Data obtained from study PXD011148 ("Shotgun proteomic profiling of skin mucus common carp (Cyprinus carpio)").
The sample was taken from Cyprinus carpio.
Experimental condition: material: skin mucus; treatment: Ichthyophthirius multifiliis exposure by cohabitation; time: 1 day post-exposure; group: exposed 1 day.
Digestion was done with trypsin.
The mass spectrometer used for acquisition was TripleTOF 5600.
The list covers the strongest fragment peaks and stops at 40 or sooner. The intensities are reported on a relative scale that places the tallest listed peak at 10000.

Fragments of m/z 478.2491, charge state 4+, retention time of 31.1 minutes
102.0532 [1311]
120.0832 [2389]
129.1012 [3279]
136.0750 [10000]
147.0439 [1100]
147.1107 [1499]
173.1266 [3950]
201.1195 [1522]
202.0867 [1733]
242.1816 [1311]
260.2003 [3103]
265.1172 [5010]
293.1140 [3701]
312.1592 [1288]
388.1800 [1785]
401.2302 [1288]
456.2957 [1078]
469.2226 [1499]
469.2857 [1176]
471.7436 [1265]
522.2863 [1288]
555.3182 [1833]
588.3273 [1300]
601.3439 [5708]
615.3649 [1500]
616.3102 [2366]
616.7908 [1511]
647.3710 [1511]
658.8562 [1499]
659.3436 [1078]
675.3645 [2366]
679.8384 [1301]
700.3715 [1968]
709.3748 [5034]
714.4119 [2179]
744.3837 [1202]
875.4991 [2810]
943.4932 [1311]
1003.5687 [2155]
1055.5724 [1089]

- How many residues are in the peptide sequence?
  It contains 17 residues.

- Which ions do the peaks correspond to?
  {"147.11": "y1", "260.20": "y2", "647.37": "y6", "875.50": "y8", "1003.57": "y9", "601.34": "y11++", "401.23": "y11+++", "658.86": "y12++", "709.37": "y13++", "293.11": "b2", "129.10": "y1-H2O", "744.38": "y7-H2O", "700.37": "y13-H2O++", "265.12": "a2", "388.18": "internal DSGK", "136.08": "imm(Y)"}

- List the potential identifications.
  YESLTDPTKLDSGKDLK (prob. 0.99)

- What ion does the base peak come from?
  The peak at m/z 136.0750 is the ion imm(Y), which here means the immonium ion of tyrosine.

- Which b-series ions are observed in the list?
  b2.

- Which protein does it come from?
  Heat shock protein 90, alpha (cytosolic), class A member 1, tandem duplicate 2 (LOC109110404, A0A8C2HTR1), residues 55 to 71; the same sequence is also encoded elsewhere (other genes: 25).